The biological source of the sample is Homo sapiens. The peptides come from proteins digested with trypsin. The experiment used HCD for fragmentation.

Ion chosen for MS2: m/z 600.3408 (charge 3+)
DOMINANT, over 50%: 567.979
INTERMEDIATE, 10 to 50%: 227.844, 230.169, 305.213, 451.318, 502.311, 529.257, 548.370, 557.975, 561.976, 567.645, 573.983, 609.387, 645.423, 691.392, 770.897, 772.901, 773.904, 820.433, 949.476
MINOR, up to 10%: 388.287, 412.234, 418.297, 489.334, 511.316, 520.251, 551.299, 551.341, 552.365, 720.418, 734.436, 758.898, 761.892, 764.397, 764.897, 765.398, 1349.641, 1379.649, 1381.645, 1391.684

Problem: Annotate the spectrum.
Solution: y1 +K[TMTpro] 451.318, y2 +T 552.365, y3 +G 609.387, b1 +[TMTpro]-I 418.297, b2 +A 489.334, b4 +SD 691.392, b5 +E 820.433, b6 +E 949.476, y4-17 720.418, a3 548.370, tag ion 305.213

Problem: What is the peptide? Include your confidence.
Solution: [TMTpro]-IASDEEIQGTK[TMTpro] (prob. 0.99)